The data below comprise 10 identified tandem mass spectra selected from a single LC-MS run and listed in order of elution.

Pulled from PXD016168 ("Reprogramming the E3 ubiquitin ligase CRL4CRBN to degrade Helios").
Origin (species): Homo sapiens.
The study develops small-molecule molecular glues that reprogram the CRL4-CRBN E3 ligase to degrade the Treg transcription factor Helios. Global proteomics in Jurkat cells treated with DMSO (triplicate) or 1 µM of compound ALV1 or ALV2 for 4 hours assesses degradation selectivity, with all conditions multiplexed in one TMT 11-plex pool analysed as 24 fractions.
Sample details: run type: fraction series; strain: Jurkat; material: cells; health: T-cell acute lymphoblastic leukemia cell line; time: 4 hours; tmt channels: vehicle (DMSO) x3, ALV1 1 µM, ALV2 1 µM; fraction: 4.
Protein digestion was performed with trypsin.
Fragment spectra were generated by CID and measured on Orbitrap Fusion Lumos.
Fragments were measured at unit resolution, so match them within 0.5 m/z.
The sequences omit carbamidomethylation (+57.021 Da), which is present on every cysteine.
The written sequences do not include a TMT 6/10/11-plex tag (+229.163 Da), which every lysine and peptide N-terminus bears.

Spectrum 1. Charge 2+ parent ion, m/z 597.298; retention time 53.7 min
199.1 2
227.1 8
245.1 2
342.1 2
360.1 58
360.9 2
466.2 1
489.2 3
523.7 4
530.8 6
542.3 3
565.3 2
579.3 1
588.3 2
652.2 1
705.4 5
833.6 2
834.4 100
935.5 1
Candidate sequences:
* LAQYEPED	0.90
Theoretical neutral mass: 1192.5815 Da
Backbone bonds with an ion: 3 of 7
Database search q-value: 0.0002
Peak annotations: y2-H2O = 245.1, y3-H2O = 342.1, y3 = 360.1, y4 = 489.2, b3 = 542.3, precursor-H2O++ = 588.3, b4 = 705.4, b5 = 834.4

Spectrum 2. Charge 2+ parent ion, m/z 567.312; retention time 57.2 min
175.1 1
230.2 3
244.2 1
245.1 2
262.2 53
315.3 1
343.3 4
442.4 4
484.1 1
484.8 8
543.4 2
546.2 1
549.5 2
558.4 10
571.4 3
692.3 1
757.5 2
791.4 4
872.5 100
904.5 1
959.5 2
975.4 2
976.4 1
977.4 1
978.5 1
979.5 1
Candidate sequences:
* IVEWDSR	0.99
Theoretical neutral mass: 1132.6080 Da
Backbone bonds with an ion: 6 of 6
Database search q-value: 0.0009
Peak annotations: y1 = 175.1, y2-NH3 = 245.1, y2 = 262.2, a1 = 315.3, b1 = 343.3, b2 = 442.4, a3 = 543.4, precursor-H2O++ = 558.4, b3 = 571.4, b4 = 757.5, y6 = 791.4, b5 = 872.5, b6 = 959.5

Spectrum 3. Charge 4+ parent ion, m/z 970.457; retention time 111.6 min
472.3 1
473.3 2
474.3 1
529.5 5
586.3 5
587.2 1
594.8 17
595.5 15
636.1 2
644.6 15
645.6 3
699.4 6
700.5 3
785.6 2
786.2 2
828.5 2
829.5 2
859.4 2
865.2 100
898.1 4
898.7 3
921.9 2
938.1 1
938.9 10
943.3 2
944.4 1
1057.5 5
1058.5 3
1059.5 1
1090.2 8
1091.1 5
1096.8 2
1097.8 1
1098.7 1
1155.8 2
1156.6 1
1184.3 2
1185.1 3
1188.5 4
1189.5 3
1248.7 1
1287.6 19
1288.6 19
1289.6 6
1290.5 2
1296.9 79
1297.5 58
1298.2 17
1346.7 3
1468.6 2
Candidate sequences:
* EQVIEDNMVPQGMPEQETTVGAIQDHTESSVHN	0.90
Theoretical neutral mass: 3877.7938 Da
Backbone bonds with an ion: 8 of 32
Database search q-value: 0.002
Peak annotations: b3 = 586.3, b3 isotope = 587.2, b8++ = 594.8, b9++ = 644.6, b4 = 699.4, b4 isotope = 700.5, b5 = 828.5, b5 isotope = 829.5, y25+++ = 898.1, b7 = 1057.5, b7 isotope = 1058.5, y20++ = 1090.2, y21++ = 1155.8, b8 = 1188.5, b8 isotope = 1189.5, b9 = 1287.6, b9 isotope = 1288.6, y24++ = 1296.9, b22-H2O++ = 1298.2

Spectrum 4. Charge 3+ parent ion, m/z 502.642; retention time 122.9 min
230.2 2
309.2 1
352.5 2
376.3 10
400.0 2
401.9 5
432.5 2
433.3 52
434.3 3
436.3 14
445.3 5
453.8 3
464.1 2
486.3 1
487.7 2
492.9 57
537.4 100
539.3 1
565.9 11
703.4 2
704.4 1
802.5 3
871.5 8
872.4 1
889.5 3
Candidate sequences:
* SCILVSIAGK	0.99
Theoretical neutral mass: 1504.9053 Da
Backbone bonds with an ion: 5 of 9
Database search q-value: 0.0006
Peak annotations: y1 = 376.3, b5++ = 401.9, y2 = 433.3, y2 isotope = 434.3, b6-H2O++ = 436.3, b6++ = 445.3, b7-H2O++ = 492.9, b8++ = 537.4, b9++ = 565.9, b4 = 703.4, y5 = 704.4, b5 = 802.5, b6-H2O = 871.5, b6-H2O isotope = 872.4, b6 = 889.5

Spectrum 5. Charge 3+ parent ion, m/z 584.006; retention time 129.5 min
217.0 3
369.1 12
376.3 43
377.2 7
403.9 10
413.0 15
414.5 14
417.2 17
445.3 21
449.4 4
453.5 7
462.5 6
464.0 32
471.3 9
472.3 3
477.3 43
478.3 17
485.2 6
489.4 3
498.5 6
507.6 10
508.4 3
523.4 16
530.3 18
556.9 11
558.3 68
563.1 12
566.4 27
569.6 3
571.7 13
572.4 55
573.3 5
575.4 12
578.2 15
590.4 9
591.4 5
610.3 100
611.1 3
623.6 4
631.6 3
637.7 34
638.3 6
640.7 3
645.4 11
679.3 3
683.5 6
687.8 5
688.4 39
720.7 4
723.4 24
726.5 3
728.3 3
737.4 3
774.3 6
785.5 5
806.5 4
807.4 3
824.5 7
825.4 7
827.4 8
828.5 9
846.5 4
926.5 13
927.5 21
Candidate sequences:
* QIPCVVSM[+15.9949]LTK	0.99
Theoretical neutral mass: 1748.9934 Da
Backbone bonds with an ion: 8 of 10
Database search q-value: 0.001
Peak annotations: y1 = 376.3, y1 isotope = 377.2, y5-H2O++ = 403.9, y5++ = 413.0, b5++ = 414.5, y6++ = 462.5, b6++ = 464.0, b2 = 471.3, b2 isotope = 472.3, y2 = 477.3, y2 isotope = 478.3, b7++ = 507.6, precursor-H2O+++ = 578.2, y3 = 590.4, y3 isotope = 591.4, b9++ = 637.7, b4 = 728.3, y4 = 737.4, y5 = 824.5, b5 = 827.4, b6 = 926.5

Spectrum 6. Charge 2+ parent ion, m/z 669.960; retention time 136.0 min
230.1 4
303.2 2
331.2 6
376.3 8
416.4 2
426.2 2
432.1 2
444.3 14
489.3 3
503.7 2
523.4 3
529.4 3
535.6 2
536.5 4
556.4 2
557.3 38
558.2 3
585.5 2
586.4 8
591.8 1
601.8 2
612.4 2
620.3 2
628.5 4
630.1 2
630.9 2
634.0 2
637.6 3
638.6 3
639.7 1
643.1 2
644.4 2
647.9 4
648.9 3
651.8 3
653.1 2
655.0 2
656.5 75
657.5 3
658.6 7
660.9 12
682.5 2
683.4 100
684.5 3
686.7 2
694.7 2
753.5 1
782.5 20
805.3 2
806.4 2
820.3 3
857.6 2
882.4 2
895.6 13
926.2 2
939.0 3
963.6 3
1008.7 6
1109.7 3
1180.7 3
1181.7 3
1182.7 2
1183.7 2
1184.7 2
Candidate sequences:
* TIIVPPLK	0.99
Theoretical neutral mass: 1337.9052 Da
Backbone bonds with an ion: 7 of 7
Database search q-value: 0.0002
Peak annotations: b1 = 331.2, y1 = 376.3, b2 = 444.3, y2 = 489.3, a3 = 529.4, b3 = 557.3, b3 isotope = 558.2, y3 = 586.4, a4 = 628.5, b4-H2O = 638.6, b4 = 656.5, b4 isotope = 657.5, precursor-H2O++ = 660.9, y4 = 683.4, y4 isotope = 684.5, b5 = 753.5, y5 = 782.5, y6 = 895.6, b7 = 963.6, y7 = 1008.7

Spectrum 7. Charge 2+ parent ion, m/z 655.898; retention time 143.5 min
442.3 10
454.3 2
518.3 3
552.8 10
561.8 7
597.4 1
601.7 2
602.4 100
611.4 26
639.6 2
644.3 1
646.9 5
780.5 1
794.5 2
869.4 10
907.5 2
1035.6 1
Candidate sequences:
* VLPPSALQSVA	0.90
Theoretical neutral mass: 1309.7808 Da
Backbone bonds with an ion: 4 of 10
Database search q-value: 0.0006
Peak annotations: b2 = 442.3, precursor-H2O++ = 646.9, b6 = 794.5, y9 = 869.4, b7 = 907.5, b8 = 1035.6

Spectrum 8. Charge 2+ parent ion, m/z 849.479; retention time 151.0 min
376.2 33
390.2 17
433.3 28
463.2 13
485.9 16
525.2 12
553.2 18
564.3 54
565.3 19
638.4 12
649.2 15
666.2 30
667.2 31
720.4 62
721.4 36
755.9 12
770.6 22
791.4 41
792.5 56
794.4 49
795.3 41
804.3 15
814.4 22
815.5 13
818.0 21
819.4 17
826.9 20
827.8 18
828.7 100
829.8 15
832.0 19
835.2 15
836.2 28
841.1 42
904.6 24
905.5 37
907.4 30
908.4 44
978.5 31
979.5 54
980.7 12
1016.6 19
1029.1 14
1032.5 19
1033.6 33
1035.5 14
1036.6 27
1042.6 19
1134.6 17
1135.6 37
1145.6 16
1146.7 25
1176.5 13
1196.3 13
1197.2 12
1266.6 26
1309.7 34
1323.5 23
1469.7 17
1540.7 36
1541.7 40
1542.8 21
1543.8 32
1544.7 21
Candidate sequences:
* CYLQLAGVMGK	0.99
Theoretical neutral mass: 1696.9410 Da
Backbone bonds with an ion: 10 of 10
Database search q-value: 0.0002
Peak annotations: y1 = 376.2, b1 = 390.2, y2 = 433.3, a2 = 525.2, b2 = 553.2, y3 = 564.3, y3 isotope = 565.3, a3 = 638.4, b3 = 666.2, y5 = 720.4, y5 isotope = 721.4, y6 = 791.4, b4 = 794.4, y7 = 904.6, b5 = 907.4, b6 = 978.5, y8 = 1032.5, b7 = 1035.5, b8 = 1134.6, y9 = 1145.6

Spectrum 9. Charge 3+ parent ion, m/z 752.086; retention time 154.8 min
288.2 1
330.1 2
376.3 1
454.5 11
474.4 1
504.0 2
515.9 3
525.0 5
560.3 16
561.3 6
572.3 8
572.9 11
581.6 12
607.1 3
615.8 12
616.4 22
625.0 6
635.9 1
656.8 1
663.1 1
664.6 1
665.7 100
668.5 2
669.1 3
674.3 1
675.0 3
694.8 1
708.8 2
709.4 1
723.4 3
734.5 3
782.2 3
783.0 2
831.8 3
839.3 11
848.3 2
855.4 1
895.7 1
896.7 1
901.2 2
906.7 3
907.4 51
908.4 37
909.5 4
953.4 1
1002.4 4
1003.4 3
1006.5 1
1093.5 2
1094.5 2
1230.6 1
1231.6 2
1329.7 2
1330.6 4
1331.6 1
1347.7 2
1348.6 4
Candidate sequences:
* TTIAAMETISVPSYPSK	0.99
Theoretical neutral mass: 2253.2332 Da
Backbone bonds with an ion: 7 of 16
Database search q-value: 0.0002
Peak annotations: y6++ = 454.5, b8-H2O++ = 515.9, b8++ = 525.0, y3 = 560.3, y3 isotope = 561.3, b9-H2O++ = 572.3, b9++ = 581.6, b10-H2O++ = 615.8, b4 = 616.4, b10++ = 625.0, b11-H2O++ = 665.7, y4 = 723.4, b14-H2O++ or b14-NH3++ = 839.3, y6 = 907.4, y6 isotope = 908.4, b11-H2O = 1329.7, b11 = 1347.7

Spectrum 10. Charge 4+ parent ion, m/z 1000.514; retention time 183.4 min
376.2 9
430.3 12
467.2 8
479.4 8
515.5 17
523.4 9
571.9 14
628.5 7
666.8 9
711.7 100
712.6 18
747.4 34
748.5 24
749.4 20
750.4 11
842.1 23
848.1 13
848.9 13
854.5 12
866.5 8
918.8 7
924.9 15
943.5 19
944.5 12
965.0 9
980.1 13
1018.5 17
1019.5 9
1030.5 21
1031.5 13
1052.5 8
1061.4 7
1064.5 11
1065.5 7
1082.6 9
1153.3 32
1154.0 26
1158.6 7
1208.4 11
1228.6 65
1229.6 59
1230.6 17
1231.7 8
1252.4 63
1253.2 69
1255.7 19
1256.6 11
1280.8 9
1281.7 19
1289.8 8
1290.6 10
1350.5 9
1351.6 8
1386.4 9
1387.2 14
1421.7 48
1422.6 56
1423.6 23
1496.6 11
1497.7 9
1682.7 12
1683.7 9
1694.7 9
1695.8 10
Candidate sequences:
* SIPGYPSSPLPGNPTPPMTPSSSVPYMSPNQEVK	0.90
Theoretical neutral mass: 3998.0211 Da
Backbone bonds with an ion: 11 of 33
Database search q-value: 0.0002
Peak annotations: y1 = 376.2, b2 = 430.3, y10++ = 711.7, b5 = 747.4, y13++ or b15++ = 848.1, y6 = 943.5, y6 isotope = 944.5, b8 = 1018.5, b8 isotope = 1019.5, y7 = 1030.5, y7 isotope = 1031.5, b19++ = 1061.4, b21++ or y19++ = 1153.3, b10 = 1228.6, b10 isotope = 1229.6, y21++ = 1252.4, b24-H2O++ = 1280.8, b24++ = 1289.8, y24++ = 1386.4, y10 = 1421.7, b13 = 1496.6, b13 isotope = 1497.7, y13 = 1694.7, y13 isotope = 1695.8